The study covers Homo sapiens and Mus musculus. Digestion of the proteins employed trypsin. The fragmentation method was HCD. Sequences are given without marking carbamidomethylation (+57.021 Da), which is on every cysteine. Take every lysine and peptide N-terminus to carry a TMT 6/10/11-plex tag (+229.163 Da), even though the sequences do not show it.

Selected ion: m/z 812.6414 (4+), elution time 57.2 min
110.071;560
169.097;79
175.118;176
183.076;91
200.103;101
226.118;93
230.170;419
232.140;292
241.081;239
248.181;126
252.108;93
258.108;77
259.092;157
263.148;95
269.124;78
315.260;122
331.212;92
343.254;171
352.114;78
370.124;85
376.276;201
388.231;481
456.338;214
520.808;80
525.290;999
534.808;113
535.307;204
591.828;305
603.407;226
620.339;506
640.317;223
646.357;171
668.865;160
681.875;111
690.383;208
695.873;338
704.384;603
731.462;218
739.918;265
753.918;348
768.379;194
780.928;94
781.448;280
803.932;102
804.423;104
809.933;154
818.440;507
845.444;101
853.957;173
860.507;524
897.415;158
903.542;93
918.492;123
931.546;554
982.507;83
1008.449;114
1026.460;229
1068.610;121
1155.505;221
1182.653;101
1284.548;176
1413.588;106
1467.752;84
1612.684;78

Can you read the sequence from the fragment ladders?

Charge 4+ and m/z 812.6414 put the neutral mass of the precursor at 3246.536 Da.

y ions, from the C-terminus, starting at water plus a proton (19.018):
y1 175.118: +156.100 = R
y2 232.140: +57.022 = G
y3 331.212: +99.072 = V
y4 388.231: +57.019 = G
y5 525.290: +137.059 = H
y6 640.317: +115.027 = D
y7 768.379: +128.062 = Q
y8 897.415: +129.036 = E
y9 1026.460: +129.045 = E
y10 1155.505: +129.045 = E
y11 1284.548: +129.043 = E
y12 1413.588: +129.040 = E
y14 1612.684: +199.096 = a gap (could be A + Q, in either order)
Step from the final y ion to the whole peptide (MH+): 1634.86 = a gap, not read here

The b series goes from the N-terminus, and its starting value is a proton (1.007):
b1 343.254: +342.247 = L/I with the terminal +229.16
b2 456.338: +113.084 = L/I
b3 603.407: +147.069 = F
b4 731.462: +128.055 = Q
b5 860.507: +129.045 = E
b6 931.546: +71.039 = A
b7 1068.610: +137.064 = H
b8 1182.653: +114.043 = N

b 1182.653 plus y 1612.684 differs from the neutral mass plus two protons by 453.21 = a gap, not read here

What the steps support is LLFQEAHN<453.21><199.096>EEEEEQDHGVGR; they leave the rest open. I and L are not distinguished.

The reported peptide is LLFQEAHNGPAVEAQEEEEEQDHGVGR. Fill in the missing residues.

453.21 Da is GPAVE, whose residues add up to 453.222.
199.096 Da is AQ, whose residues add up to 199.096.
Calculated mass 3246.538 Da; observed 3246.536 Da.

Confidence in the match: 99%
Assignments:
175.12 → y1
232.14 → y2
331.21 → y3
388.23 → y4
525.29 → y5
263.15 → y5^2
640.32 → y6
768.38 → y7
897.42 → y8
1026.46 → y9
1155.51 → y10
1284.55 → y11
1413.59 → y12
1612.68 → y14
343.25 → b1
456.34 → b2
603.41 → b3
731.46 → b4
860.51 → b5
931.55 → b6
1068.61 → b7
534.81 → b7^2
1182.65 → b8
591.83 → b8^2
620.34 → b9^2
668.87 → b10^2
704.38 → b11^2
753.92 → b12^2
818.44 → b13^2
853.96 → b14^2
982.51 → b16^2
1008.45 → y9-18
695.87 → b11-17^2
809.93 → b13-17^2
845.44 → b14-17^2
315.26 → a1
169.10 → internal-PA
200.10 → internal-AQ
226.12 → internal-GPA
241.08 → internal-EE-18
252.11 → internal-HN
258.11 → internal-QE
259.09 → internal-EE
269.12 → internal-NGP
110.07 → immonium H
230.17 → tag ion